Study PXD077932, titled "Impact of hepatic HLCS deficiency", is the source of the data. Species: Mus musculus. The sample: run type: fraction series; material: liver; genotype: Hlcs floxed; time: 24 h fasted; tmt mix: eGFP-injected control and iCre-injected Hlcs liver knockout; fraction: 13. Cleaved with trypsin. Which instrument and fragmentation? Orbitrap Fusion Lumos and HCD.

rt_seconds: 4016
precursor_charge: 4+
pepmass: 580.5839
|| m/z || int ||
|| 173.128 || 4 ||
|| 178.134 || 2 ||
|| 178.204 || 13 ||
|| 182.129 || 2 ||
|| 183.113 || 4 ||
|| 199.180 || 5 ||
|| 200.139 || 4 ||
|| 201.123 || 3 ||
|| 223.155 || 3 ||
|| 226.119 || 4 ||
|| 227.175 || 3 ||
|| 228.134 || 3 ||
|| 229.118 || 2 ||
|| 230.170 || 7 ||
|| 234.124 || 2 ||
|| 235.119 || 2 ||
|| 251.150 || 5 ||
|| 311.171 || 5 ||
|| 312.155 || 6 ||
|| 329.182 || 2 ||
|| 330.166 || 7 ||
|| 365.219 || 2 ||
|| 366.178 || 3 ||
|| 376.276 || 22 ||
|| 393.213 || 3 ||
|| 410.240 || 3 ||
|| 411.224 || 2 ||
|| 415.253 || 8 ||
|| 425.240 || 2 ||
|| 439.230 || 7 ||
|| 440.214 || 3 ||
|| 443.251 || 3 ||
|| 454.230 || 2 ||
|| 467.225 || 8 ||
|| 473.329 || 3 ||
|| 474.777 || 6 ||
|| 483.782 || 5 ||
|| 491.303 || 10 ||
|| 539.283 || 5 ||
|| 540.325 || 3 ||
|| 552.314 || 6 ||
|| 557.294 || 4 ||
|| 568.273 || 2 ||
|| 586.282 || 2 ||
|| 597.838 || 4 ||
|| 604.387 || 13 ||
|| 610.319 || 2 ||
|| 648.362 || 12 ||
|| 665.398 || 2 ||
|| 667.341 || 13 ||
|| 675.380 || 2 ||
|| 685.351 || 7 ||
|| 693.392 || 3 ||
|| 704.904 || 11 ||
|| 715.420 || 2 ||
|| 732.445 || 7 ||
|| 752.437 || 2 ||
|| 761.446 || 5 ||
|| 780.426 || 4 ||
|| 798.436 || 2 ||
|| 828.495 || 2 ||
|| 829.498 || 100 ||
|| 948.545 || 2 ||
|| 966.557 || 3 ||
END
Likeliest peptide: QVTVEAGILLTDLHPQLDK[+229.1629]
How sure: almost certain, 99%
Also possible: none found
Modified residues: a TMT 6/10/11-plex tag on K19
Chemical formula: C101[13C]4H176N25[15N]O32
Share of listed intensity explained: 86%
Organism: Mus musculus
Observed mass: 2318.306 Da
Residues the ladder does not order: Q1-V2, V4-E5, A6-G7
Labelled peaks: {"y5": 829.50, "y1": 376.28, "y3": 604.39, "b7-18": 667.34, "y9(2+)": 648.36, "y10(2+)": 704.90, "y2": 491.30, "int(TDLH)": 467.23, "y5(2+)": 415.25, "tag ion": 230.17, "int(TVE)": 330.17, "y4": 732.45, "b7": 685.35, "y6-18(2+)": 474.78, "b3-17": 312.16, "y6(2+)": 483.78, "int(LH)": 251.15, "int(IL-28)": 199.18, "b3-18": 311.17, "y11(2+)": 761.45, "b5-18": 539.28, "int(VT-18)": 183.11, "a2": 200.14, "b8-18": 780.43, "b5": 557.29, "y8(2+)": 597.84, "int(VT-28)": 173.13, "int(PQ)": 226.12, "y6": 966.56, "b4-18": 410.24, "int(LLTD)": 443.25, "int(VT)": 201.12, "int(LH-28)": 223.16, "b2": 228.13, "int(DLH)": 366.18, "int(IL)": 227.18, "y7(2+)": 540.33, "y11-18(2+)": 752.44, "int(VE)": 229.12, "b6-18": 610.32, "b8": 798.44, "int(HP)": 235.12, "y4-17": 715.42, "int(PQLD)": 454.23, "b3": 329.18, "b4-17": 411.22, "y6-18": 948.55}